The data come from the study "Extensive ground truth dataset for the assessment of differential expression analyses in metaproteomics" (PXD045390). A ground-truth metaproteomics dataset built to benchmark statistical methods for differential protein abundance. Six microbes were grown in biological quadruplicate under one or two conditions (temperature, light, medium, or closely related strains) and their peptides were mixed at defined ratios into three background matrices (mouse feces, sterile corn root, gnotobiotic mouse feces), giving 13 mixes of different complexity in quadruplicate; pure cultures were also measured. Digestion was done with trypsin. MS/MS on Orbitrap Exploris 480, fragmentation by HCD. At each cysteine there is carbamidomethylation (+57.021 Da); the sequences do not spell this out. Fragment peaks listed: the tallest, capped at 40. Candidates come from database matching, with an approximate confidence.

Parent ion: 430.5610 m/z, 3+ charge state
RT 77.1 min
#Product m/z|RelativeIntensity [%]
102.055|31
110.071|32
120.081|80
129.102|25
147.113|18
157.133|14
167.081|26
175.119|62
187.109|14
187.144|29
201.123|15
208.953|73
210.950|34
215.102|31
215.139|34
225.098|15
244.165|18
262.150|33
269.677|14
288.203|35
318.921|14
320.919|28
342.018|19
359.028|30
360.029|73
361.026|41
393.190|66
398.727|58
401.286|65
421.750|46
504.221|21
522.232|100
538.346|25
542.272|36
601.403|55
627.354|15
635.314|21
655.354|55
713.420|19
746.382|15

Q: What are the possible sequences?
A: ISHFGLLEMSR, probability 99%

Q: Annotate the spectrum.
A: E immonium = 102.06, H immonium = 110.07, F immonium = 120.08, y1 = 175.12, b2 = 201.12, y2 = 262.15, y3 = 393.19, y4-H2O = 504.22, y4 = 522.23, b5 = 542.27, y5 = 635.31, b6 = 655.35

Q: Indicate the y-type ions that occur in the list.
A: y1, y2, y3, y4 and y5.